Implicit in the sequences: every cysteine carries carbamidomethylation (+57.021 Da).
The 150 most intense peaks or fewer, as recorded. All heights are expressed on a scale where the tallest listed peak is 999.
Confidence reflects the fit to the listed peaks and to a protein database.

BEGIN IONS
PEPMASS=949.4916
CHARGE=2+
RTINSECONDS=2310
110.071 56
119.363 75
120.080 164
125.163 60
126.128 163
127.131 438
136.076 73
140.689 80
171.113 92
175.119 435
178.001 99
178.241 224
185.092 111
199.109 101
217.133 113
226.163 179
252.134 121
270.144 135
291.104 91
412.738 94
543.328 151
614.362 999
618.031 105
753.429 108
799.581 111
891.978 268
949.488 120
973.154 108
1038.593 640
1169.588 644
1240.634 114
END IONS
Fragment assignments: 175.119 is y1, 543.328 is y5, 614.362 is y6, 1038.593 is y10, 891.978 is y17++, 1169.588 is b11, 185.092 is a2, 949.488 is prec++, 171.113 is int. AV, 199.109 is int. PT, 252.134 is int. APT-H2O, 270.144 is int. APT, 120.080 is immonium F
Interpretation: DPFGDATRPVLDAPTAVR
How sure: strong, 90%
Other contenders: nothing close
Modified residues: none; Calculated monoisotopic mass: 1896.9694 Da; Error: -0.4 ppm; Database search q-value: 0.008; Protein: Xylose isomerase (xylA, A0AA45LBJ1); Residues: 17-34; Organism: Actinosynnema pretiosum; Observed mass: 1896.969 Da; Order taken from the database: P2-R8, P9-L11, P14-V17

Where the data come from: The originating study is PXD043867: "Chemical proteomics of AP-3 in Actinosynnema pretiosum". Organism: Actinosynnema pretiosum. Experimental condition: strain: ATCC 31280; material: mycelium cell lysate; genotype: wild type; extract: photoaffinity probe pull-down, streptavidin enrichment; tmt mix: dead-YNE control probe (126) and QG-YNE AP-3 probe (127). The protease here was trypsin. These are HCD spectra acquired on Orbitrap Fusion Lumos.